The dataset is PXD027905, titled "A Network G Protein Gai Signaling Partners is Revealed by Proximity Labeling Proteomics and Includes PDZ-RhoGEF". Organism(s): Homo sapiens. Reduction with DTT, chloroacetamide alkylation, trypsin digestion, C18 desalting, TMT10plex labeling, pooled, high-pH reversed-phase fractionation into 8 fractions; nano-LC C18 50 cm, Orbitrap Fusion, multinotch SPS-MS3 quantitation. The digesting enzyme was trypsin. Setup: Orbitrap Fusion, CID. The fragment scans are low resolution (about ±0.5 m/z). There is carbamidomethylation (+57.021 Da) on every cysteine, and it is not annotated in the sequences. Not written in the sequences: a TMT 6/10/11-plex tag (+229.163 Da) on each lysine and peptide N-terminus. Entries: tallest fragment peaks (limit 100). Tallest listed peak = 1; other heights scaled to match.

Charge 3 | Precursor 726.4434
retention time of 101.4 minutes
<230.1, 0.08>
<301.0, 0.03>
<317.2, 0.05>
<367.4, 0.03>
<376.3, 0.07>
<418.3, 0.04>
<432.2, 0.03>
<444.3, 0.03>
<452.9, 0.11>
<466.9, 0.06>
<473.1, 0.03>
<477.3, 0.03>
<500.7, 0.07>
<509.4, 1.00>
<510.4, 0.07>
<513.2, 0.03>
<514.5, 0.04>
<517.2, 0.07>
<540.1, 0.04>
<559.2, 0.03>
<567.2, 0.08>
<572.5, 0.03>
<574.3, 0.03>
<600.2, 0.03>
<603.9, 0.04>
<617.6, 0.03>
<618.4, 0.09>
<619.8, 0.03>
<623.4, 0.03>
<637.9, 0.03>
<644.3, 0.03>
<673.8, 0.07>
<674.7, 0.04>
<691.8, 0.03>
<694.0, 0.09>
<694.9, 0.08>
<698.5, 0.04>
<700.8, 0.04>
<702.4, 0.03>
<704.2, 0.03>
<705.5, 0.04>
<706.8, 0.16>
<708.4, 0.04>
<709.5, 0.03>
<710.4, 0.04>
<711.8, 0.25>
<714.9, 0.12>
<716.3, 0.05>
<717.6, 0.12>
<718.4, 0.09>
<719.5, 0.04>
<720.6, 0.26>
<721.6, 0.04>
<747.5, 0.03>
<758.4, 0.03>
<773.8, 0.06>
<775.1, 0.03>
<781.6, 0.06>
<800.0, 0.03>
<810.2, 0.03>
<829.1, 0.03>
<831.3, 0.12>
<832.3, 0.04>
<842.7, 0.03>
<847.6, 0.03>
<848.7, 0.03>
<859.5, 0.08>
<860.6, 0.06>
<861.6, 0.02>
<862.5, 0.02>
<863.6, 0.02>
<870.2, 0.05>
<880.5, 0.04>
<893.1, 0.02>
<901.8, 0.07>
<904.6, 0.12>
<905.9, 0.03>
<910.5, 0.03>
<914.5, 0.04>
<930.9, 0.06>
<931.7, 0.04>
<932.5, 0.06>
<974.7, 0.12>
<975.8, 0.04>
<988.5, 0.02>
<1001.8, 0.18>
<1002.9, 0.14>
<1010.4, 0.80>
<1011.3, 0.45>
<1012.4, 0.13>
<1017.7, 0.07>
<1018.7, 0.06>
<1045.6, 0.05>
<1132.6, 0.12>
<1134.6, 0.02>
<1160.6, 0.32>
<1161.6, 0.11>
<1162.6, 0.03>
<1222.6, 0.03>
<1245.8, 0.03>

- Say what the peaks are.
  y(1) 376.3
y(3) 847.6
y(4) 904.6
y(4)^2 452.9
y(5) 1017.7
y(5)^2 509.4
y(6) 1132.6
y(6)^2 567.2
y(7) 1245.8
y(7)^2 623.4
y(11)^2 831.3
y(12)^2 880.5
b(1) 317.2
b(2) 418.3
b(4) 618.4
b(5) 717.6
b(7) 932.5
b(8) 1045.6
b(9) 1160.6
precursor-18^3 720.6
b(9) isotope 1161.6

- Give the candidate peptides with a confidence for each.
  STVTVNTIDLGNKK [0.99]

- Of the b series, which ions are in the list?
  b1, b2, b4, b5, b7, b8 and b9.

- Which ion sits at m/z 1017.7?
  It is y(5) at m/z 1017.7: the last 5 residues (LGNKK), charge 1+.

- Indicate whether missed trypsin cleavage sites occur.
  Uncut after K13; total 1.